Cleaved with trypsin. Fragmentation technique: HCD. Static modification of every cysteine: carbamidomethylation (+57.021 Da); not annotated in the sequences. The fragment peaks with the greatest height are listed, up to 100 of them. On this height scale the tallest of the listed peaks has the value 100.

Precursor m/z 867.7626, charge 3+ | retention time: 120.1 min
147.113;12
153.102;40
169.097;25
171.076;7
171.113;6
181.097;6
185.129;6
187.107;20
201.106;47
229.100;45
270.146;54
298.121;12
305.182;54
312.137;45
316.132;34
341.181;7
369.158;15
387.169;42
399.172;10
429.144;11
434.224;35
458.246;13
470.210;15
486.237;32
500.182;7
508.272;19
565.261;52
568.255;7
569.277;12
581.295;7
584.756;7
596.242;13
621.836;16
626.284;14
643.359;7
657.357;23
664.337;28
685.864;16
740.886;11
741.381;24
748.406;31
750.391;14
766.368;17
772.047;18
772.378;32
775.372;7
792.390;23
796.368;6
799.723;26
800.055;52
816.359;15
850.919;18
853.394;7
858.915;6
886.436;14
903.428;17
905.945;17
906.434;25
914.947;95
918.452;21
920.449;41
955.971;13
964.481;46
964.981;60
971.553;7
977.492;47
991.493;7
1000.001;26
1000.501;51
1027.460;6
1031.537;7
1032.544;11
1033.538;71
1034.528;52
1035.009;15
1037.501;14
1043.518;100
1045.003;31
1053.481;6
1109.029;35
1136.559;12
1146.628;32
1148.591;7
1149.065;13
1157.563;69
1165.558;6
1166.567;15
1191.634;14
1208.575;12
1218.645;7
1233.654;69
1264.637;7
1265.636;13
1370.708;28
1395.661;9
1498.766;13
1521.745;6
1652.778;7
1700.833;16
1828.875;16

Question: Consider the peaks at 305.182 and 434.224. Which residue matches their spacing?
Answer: With a residue mass of 129.043, glutamate (E) matches the gap of 129.042.

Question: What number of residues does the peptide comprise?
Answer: The peptide has 25 residues.

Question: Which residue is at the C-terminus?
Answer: Residue: lysine (K).

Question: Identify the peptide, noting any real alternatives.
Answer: {"VSTPMSAVGASDQHSILQQVMEGTK": 0.99}

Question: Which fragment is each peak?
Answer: y1 (147.113), b2-H2O (169.097), internal AV (171.113), b2 (187.107), internal PM-CO (201.106), internal PM (229.100), b3-H2O (270.146), internal PMS-H2O (298.121), y3 (305.182), internal PMS (316.132), internal PMSA (387.169), y4 (434.224), internal PMSAV (486.237), y9-H2O^2 (508.272), y5 (565.261), y6 (664.337), y12^2 (685.864), y13-H2O^2 (740.886), y13-NH3^2 (741.381), y22^3 (772.047), y22^3 13C (772.378), y7-NH3 (775.372), y7 (792.390), y15^2 (850.919), y16^2 (886.436), y8-NH3 (903.428), y17-H2O^2 (905.945), y17-NH3^2 (906.434), y17^2 (914.947), y8 (920.449), y18-NH3^2 (955.971), y18^2 (964.481), y18^2 13C (964.981), y19-NH3^2 (991.493), y19^2 (1000.001), y19^2 13C (1000.501), y9 (1033.538), y20-NH3^2 (1035.009), y20^2 (1043.518), y21^2 (1109.029), y10 (1146.628), b22^2 (1149.065), y22^2 (1157.563), y11 (1233.654), y12 (1370.708), y13 (1498.766), y15 (1700.833), y17 (1828.875)